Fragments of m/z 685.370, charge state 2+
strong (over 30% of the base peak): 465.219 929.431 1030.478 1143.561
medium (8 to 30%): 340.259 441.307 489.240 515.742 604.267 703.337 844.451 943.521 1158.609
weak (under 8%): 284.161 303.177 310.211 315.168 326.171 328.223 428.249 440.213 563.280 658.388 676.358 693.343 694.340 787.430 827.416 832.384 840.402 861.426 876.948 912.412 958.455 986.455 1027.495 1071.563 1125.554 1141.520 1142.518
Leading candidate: LIITPEVN(+0.98)GEQR - 99%
Calculated monoisotopic mass: 1368.7249 Da; Intensity explained: 76%; Cleavages seen: 8 of 11; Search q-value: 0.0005; Taxon: Myxococcus xanthus
What each peak is: 303.177 (y2), 310.211 (internal IIT-H2O), 326.171 (internal PEV), 328.223 (internal IIT), 340.259 (b3), 441.307 (b4), 465.219 (y8(2+)), 489.240 (y4), 515.742 (y9(2+)), 563.280 (y10-H2O(2+)), 604.267 (y5), 676.358 (parent-H2O(2+)), 703.337 (y6), 832.384 (y7), 912.412 (y8-NH3), 929.431 (y8), 1030.478 (y9), 1125.554 (y10-H2O), 1143.561 (y10)

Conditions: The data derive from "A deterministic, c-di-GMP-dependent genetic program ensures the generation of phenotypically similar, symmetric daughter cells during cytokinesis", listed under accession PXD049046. The specimen is from Myxococcus xanthus. Sample details: material: cells; treatment: biotin 100 µM and cephalexin 35 µg/ml; time: 4 h; medium: 1% CTT liquid medium; extract: streptavidin enrichment of biotinylated proteins, on-bead tryptic digest. The sample was digested using trypsin. MS2 spectra: HCD, acquired on Orbitrap Exploris 480.